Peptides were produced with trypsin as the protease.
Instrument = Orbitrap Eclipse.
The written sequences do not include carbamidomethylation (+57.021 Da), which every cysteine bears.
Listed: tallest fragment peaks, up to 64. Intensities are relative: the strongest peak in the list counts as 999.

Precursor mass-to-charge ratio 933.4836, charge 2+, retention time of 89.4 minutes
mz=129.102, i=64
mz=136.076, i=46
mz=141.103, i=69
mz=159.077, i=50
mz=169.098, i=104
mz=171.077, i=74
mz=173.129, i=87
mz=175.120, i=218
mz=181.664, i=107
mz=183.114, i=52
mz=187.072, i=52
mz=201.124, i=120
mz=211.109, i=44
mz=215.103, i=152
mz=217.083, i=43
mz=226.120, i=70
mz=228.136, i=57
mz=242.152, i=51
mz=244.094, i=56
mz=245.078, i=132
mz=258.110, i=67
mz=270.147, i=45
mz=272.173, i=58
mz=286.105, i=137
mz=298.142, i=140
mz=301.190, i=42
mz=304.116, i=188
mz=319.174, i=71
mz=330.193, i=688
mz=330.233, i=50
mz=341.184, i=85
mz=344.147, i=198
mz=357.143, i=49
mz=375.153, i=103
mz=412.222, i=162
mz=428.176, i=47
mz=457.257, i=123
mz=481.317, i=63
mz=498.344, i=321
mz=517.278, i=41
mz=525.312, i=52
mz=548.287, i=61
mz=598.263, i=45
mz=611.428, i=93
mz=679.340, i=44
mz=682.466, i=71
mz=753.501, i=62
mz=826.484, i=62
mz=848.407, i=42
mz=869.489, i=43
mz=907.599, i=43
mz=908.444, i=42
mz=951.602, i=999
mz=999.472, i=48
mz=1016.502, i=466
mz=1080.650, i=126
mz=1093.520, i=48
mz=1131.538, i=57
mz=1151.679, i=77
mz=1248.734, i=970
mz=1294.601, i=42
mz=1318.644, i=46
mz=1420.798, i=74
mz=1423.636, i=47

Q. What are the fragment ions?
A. 175.120 y1, 498.344 y4, 611.428 y5, 682.466 y6, 753.501 y7, 951.602 y9, 1080.650 y10, 1151.679 y11, 1248.734 y12, 1420.798 y14, 304.116 b3, 375.153 b4, 481.317 y4-NH3, 171.077 b2-H2O, 286.105 b3-H2O, 357.143 b4-H2O, 428.176 b5-H2O, 141.103 int PA-CO, 159.077 int DA-CO, 169.098 int PA, 187.072 int DA, 217.083 int TD, 244.094 int AGD, 258.110 int DAA, 270.147 int PTA, 298.142 int PAE, 341.184 int PTAA

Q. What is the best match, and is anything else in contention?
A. STDAAGDPAEPTAALPIIR [secure]